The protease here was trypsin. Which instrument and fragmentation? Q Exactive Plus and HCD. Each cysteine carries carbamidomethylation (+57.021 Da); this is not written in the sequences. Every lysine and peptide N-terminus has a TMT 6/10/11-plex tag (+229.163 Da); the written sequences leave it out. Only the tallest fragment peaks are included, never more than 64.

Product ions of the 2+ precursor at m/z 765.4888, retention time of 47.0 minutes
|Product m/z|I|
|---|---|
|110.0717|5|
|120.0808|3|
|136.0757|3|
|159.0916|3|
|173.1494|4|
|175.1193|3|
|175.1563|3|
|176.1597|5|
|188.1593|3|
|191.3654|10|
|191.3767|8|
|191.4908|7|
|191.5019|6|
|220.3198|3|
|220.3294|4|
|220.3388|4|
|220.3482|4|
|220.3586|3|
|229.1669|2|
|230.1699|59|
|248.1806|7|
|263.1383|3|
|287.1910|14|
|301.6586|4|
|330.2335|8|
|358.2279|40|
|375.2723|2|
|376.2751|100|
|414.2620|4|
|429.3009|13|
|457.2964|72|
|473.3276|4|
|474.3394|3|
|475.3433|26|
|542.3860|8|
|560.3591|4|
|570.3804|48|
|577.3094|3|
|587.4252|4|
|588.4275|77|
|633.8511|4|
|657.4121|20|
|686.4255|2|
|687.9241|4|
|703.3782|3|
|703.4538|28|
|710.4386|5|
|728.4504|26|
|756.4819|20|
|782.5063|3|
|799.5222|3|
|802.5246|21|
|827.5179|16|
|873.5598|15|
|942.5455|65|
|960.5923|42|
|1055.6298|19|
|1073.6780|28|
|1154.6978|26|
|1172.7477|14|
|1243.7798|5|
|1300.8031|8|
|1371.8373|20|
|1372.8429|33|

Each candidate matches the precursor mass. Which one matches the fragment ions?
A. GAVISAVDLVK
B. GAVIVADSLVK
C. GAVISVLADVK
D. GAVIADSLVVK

GAVISAVDLVK, listed as A. Matched ions (b and y): 20 for A, 14 for B, 15 for C and 12 for D.

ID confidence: confident
Peak labels: 230.1699 = cleaved tag, 287.1910 = b1, 330.2335 = a2, 358.2279 = b2, 376.2751 = y1, 429.3009 = a3, 457.2964 = b3, 475.3433 = y2, 542.3860 = a4, 570.3804 = b4, 588.4275 = y3, 657.4121 = b5, 686.4255 = y4-17, 703.4538 = y4, 710.4386 = b6-18, 728.4504 = b6, 756.4819 = precursor-18^2+, 799.5222 = a7, 802.5246 = y5, 827.5179 = b7, 873.5598 = y6, 942.5455 = b8, 960.5923 = y7, 1055.6298 = b9, 1073.6780 = y8, 1154.6978 = b10, 1172.7477 = y9, 1243.7798 = y10